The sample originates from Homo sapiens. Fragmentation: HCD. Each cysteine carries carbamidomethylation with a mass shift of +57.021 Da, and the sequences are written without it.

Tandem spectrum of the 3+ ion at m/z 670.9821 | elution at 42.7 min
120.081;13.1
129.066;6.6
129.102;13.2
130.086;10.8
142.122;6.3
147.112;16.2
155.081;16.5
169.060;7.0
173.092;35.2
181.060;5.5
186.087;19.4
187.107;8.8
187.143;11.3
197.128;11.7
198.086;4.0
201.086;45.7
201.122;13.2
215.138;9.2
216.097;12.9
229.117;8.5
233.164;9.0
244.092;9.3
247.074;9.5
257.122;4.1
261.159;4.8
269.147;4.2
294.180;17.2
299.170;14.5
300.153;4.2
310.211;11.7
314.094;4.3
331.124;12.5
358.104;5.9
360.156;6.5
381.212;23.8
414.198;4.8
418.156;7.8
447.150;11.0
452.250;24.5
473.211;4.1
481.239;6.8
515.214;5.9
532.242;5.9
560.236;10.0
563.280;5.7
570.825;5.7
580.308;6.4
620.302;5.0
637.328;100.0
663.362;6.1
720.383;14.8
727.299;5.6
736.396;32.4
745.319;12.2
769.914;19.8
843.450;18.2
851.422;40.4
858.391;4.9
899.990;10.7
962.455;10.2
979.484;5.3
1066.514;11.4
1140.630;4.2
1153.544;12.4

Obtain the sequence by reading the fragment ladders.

At charge 3+, a precursor m/z of 670.9821 gives a neutral mass of 2009.924 Da.

The y series goes from the C-terminus, and its starting value is water plus a proton (19.018):
y1 147.112: +128.094 = K
y2 294.180: +147.068 = F
y3 381.212: +87.032 = S
y4 452.250: +71.038 = A
y5 580.308: +128.058 = Q
y6 637.328: +57.020 = G
y7 736.396: +99.068 = V
y8 851.422: +115.026 = D
y9 979.484: +128.062 = Q
y10 1066.514: +87.030 = S
y11 1153.544: +87.030 = S
Subtracting the last y ion from MH+: 857.39 = a gap that this step does not resolve

The b-ion series, read from the N-terminus, with a start of 1.007 (one proton):
b2 201.086: +200.079 = a gap, perhaps A + E
b4 447.150: +246.064 = a gap, perhaps D + M
b5 560.236: +113.086 = L/I
b7 745.319: +185.083 = a gap, perhaps A + N, or G + Q
b8 858.391: +113.072 = L/I

These steps get as far as (200.079 Da)(246.064 Da)L(185.083 Da)LSSQDVGQASFK, leaving the gaps open. Leu and Ile weigh the same, so both are written L.

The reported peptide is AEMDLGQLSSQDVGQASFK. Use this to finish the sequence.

The gap of 200.079 is AE, calculated 200.080.
The gap of 246.064 is MD, calculated 246.067.
The gap of 185.083 is GQ, calculated 185.080.
Its calculated mass is 2009.936 Da, and the precursor gives 2009.924.

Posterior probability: 0.99
Peak identities: y6 at 637.328 | b2 at 201.086 | y8 at 851.422 | a2 at 173.092 | y7 at 736.396 | y4 at 452.250 | y3 at 381.212 | internal GQ at 186.087 | y2 at 294.180 | y1 at 147.112 | internal LGQ at 299.170 | y1-H2O at 129.102 | internal LS at 201.122 | immonium F at 120.081 | internal SQ at 216.097 | internal SQD at 331.124 | y11 at 1153.544 | b7 at 745.319 | y10 at 1066.514 | b4 at 447.150 | y1-NH3 at 130.086 | y9-NH3 at 962.455 | b5 at 560.236 | internal MD at 247.074 | internal QD at 244.092 | internal DL at 229.117 | internal SSQD at 418.156 | y9-H2O++ at 481.239 | internal MDL at 360.156 | y5 at 580.308 | a5 at 532.242 | y5-NH3 at 563.280 | b7-H2O at 727.299 | y9 at 979.484 | y6-NH3 at 620.302 | b8 at 858.391 | internal DLGQ at 414.198 | internal GQA at 257.122 | internal SQ-H2O at 198.086